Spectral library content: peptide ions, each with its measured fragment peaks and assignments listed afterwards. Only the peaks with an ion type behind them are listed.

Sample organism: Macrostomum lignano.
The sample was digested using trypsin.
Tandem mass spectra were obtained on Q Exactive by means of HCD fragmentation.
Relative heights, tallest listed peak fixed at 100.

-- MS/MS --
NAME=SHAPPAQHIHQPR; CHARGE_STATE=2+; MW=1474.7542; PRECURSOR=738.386
# peak_mz	norm. int.	ion
110.072	4	immonium H
141.102	4	int. AP-CO
169.097	3	int. AP
175.119	5	y1
197.103	4	a2
207.088	2	b2-H2O
209.104	2	int. HA
225.098	64	b2
255.146	2	y2-NH3
266.151	3	int. APP
272.172	13	y2
278.125	11	b3-H2O
296.135	46	b3
394.209	4	int. PPAQ
400.230	6	y3
493.768	3	y8^2
531.269	2	int. PPAQH
537.290	10	y4
542.295	19	y9^2
582.307	4	y10-NH3^2
590.821	100	y10^2
626.339	12	y11^2
644.353	2	int. PPAQHI
650.377	4	y5
729.872	2	parent-NH3^2
787.432	9	y6
915.489	4	y7
986.527	5	y8
1083.583	17	y9
1163.609	3	y10-NH3
1180.635	44	y10
1251.670	11	y11
Confidence: firm